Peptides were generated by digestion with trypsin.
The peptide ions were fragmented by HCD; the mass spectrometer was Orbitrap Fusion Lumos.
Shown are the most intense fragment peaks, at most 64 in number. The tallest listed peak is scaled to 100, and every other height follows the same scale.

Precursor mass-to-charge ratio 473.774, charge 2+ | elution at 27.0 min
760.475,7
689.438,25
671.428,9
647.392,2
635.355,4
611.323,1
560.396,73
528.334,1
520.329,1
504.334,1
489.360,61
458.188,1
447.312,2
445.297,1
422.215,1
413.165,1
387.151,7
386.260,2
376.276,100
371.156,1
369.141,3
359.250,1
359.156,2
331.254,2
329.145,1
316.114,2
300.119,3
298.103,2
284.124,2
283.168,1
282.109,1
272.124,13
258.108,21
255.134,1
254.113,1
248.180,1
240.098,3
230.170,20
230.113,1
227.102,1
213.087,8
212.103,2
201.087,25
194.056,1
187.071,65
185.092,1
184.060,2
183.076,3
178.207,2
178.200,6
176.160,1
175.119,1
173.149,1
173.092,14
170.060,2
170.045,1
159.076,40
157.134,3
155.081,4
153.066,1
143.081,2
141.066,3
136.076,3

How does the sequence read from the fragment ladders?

Precursor m/z 473.774, charge 2+, neutral mass 945.533 Da.

Starting from water plus a proton (19.018), the y series reads from the C-terminus:
y1 376.276: +357.258 = K(+229.16)
y2 489.360: +113.084 = L/I
y3 560.396: +71.036 = A
y4 689.438: +129.042 = E
y5 760.475: +71.037 = A
Delta mass, final y ion to intact peptide (MH+): 186.07 = a gap that fits W, or A + D, or E + G (order open)

Take a proton (1.007) as the start and read the b series from the N-terminus:
b ion 187.071: +186.064 = a gap that fits W, or A + D, or E + G (order open)
b ion 258.108: +71.037 = A
b ion 387.151: +129.043 = E
b ion 458.188: +71.037 = A
Step from the last b ion to MH+ less water: 470.34 = a gap that fits K(+229.16) + L/I (order open)

That gives [186.064 Da]AEALK[TMT6plex]; these steps do not settle the rest. Any L could be I.

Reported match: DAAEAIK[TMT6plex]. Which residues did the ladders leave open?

186.064 = DA (calculated 186.064)
Its calculated mass is 945.533 Da, and the precursor gives 945.533.

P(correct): 95%
Identified fragments: 143.081: internal AA, 159.076: a2, 173.092: internal AE-28, 183.076: internal AE-18, 187.071: b2, 201.087: internal AE, 230.113: a3, 230.170: intact tag, 240.098: b3-18, 254.113: internal AAE-18, 258.108: b3, 272.124: internal AAE, 359.156: a4, 359.250: y1-17, 369.141: b4-18, 376.276: y1, 387.151: b4, 458.188: b5, 489.360: y2, 560.396: y3, 671.428: y4-18, 689.438: y4, 760.475: y5